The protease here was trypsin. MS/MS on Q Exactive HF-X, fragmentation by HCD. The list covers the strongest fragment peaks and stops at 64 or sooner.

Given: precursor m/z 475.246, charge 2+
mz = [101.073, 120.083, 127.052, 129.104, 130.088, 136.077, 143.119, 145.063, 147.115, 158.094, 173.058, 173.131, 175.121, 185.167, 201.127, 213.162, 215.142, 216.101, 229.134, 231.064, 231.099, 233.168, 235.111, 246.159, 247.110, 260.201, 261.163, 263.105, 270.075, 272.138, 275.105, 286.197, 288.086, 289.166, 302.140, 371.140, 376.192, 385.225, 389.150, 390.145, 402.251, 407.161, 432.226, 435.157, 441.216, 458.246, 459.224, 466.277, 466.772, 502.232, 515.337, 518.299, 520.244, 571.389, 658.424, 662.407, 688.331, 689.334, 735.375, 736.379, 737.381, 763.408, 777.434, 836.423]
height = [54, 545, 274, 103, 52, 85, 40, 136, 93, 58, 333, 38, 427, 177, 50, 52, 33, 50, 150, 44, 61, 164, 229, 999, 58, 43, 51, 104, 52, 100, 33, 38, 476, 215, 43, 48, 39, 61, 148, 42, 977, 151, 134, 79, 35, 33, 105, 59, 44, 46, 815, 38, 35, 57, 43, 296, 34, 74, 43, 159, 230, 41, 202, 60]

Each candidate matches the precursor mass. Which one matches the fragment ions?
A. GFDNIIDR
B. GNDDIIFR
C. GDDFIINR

Option C: GDDFIINR. Count the b and y ions that match: 1 for A, 1 for B and 9 for C.

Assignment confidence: secure, 99%
Assigned peaks:
| m/z | ion |
|---|---|
| 120.083 | F immonium |
| 145.063 | a(2) |
| 158.094 | y(1)-NH3 |
| 173.058 | b(2) |
| 175.121 | y(1) |
| 231.064 | int DD |
| 233.168 | int FI-CO |
| 235.111 | int DF-CO |
| 261.163 | int FI |
| 263.105 | int DF |
| 270.075 | b(3)-H2O |
| 272.138 | y(2)-NH3 |
| 288.086 | b(3) |
| 289.166 | y(2) |
| 376.192 | int DFI |
| 385.225 | y(3)-NH3 |
| 402.251 | y(3) |
| 407.161 | a(4) |
| 435.157 | b(4) |
| 515.337 | y(4) |
| 662.407 | y(5) |
| 777.434 | y(6) |